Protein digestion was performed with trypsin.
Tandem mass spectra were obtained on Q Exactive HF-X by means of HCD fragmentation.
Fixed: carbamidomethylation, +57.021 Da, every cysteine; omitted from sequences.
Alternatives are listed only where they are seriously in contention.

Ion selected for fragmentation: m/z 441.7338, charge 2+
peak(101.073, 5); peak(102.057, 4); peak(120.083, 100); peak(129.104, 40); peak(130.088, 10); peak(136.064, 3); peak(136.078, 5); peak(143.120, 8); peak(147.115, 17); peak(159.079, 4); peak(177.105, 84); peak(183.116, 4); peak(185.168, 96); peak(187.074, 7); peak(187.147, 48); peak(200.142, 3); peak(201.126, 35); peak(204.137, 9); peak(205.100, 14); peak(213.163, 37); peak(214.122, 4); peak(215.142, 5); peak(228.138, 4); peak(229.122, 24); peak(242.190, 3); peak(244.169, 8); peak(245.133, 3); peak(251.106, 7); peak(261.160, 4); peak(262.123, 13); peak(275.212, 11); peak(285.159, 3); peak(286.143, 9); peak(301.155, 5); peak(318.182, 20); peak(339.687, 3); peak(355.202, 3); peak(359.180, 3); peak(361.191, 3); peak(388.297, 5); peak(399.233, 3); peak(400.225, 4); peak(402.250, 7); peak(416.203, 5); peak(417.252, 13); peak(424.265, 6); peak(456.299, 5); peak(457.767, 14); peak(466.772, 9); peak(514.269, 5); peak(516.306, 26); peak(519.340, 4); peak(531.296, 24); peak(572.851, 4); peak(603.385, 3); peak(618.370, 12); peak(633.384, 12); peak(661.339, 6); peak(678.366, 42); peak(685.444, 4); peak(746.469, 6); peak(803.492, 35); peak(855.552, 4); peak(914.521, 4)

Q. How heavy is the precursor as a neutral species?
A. 881.453 Da; that is (m/z − 1.00728) times 2.

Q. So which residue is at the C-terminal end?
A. That is lysine (K).

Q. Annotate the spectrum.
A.
m/z 147.12: y1
m/z 204.14: y2
m/z 318.18: y3
m/z 417.25: y4
m/z 531.30: y5
m/z 678.37: y6
m/z 339.69: y6²⁺
m/z 205.10: b2
m/z 129.10: y1-H2O
m/z 130.09: y1-NH3
m/z 301.16: y3-NH3
m/z 400.23: y4-NH3
m/z 514.27: y5-NH3
m/z 661.34: y6-NH3
m/z 177.11: a2
m/z 361.19: internal FNV
m/z 120.08: immonium F

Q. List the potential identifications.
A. GFFNVNGK
Conf.: near certain, 99%
Close rivals: nothing close

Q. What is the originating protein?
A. Glyceraldehyde-3-phosphate dehydrogenase (gap, A0AAW9JVP1, Carnobacterium maltaromaticum), residues 63 to 70 (shared; other genes: 2).

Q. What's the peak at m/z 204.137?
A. The ion at m/z 204.137 is y2, corresponding to the last 2 residues (GK), charge 1+.

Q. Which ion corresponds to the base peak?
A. m/z 120.083 is due to immonium F, that is, the immonium ion of phenylalanine.